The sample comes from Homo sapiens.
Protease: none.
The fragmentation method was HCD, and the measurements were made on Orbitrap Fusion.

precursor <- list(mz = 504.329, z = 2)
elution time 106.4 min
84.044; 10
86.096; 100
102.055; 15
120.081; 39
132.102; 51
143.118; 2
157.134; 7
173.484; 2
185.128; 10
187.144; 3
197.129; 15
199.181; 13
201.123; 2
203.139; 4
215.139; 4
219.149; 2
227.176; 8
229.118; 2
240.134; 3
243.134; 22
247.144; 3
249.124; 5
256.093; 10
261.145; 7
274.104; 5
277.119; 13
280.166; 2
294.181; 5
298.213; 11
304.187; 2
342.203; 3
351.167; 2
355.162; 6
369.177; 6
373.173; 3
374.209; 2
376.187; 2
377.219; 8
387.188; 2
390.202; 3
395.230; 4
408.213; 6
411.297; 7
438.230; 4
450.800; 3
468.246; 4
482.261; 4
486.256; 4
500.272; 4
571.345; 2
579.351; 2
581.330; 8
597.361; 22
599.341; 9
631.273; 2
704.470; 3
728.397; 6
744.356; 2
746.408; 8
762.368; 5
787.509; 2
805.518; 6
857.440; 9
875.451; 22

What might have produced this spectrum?
ALLLPPVTLA
Certainty: 0.99

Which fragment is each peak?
[(86.10, "Imm-L/I"), (157.13, "a2"), (185.13, "b2"), (203.14, "y2"), (294.18, "int. PPV"), (298.21, "b3"), (304.19, "y3"), (395.23, "int. PPVT"), (411.30, "b4"), (579.35, "y6-18"), (597.36, "y6"), (704.47, "b7"), (787.51, "b8-18"), (805.52, "b8")]

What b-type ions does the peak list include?
b2, b3, b4, b7 and b8.

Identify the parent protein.
Nicotinate-nucleotide pyrophosphorylase [carboxylating] (QPRT, Q15274), residues 7 to 16.

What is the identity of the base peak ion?
m/z 86.096 is labelled Imm-L/I, which refers to the immonium ion of leucine or isoleucine.